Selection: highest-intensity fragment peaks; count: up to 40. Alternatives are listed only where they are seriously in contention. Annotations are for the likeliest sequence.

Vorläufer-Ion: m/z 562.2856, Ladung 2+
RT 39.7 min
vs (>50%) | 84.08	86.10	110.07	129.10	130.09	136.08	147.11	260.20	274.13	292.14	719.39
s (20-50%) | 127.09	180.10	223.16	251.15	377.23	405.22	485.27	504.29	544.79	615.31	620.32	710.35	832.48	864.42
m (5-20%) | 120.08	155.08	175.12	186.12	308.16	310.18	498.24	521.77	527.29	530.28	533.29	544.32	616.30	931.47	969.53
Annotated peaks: imm. K-NH3 at 84.08, y1+ at 147.11, y1-H2O+ at 129.10, imm. Y at 136.08, y1-NH3+ at 130.09, precursor-CH4SO++ at 530.28, y8++ at 498.24, y8-CH4SO+ at 931.47, y2+ at 310.18
Best hit: KPM[Oxidation]GPWTYK (85%)
PTMs: oxidation on M3
Elemental formula: C53H78N12O13S
Bond coverage: 3 of 8
Source protein: Putative endo-1,4-beta-xylanase XynD (PBR_1374, D7SFG6)
Residues whose order the peaks leave open: P2-T7

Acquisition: Sample source (organism): Segatella baroniae B14. Sample conditions: strain: B14; material: cells; medium: M2-B. Protease: trypsin. Recorded with HCD fragmentation (instrument: Q Exactive HF).